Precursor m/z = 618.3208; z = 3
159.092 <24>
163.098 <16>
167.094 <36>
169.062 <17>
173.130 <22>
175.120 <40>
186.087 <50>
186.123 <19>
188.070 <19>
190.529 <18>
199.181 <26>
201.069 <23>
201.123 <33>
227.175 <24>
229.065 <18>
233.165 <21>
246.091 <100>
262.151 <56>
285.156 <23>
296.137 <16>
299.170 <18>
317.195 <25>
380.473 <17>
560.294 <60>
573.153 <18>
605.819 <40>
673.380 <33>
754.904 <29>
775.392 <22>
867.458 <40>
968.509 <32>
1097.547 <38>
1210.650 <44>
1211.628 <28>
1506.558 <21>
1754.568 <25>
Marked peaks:
* 175.120 = y1 +R
* 317.195 = y3 +AA
* 560.294 = y5 +GW
* 673.380 = y6 +L
* 867.458 = y7 +H(cam)
* 968.509 = y8 +T
* 1097.547 = y9 +E
* 1210.650 = y10 +L
* 605.819 = y10^2+
* 754.904 = y13^2+ +GQI
* 246.091 = b2 +MN
* 229.065 = b2-NH3
* 186.087 = int. GQ
* 199.181 = int. IL-CO
* 227.175 = int. IL
* 285.156 = int. VGQ
* 296.137 = int. TH(cam)
* 299.170 = int. GQI
* 159.092 = W immonium
Interpretation: MNVGQILETH(cam)LGWAAR, 0.90
Mods: carbamidomethylation on H10
Chemical formula: C81H129N25O23S
Precursor mass error: -0.4 ppm
Intensity explained: 62%
Bond coverage: 10 of 15
From protein: DNA-directed RNA polymerase subunit beta (rpoB, Q1LI20)
Taxon: Cupriavidus metallidurans

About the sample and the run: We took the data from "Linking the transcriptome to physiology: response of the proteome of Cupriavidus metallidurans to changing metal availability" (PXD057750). Sample source (organism): Cupriavidus metallidurans CH34. Digestion protease: trypsin. Spectra from Orbitrap Exploris 480, fragmentation method HCD.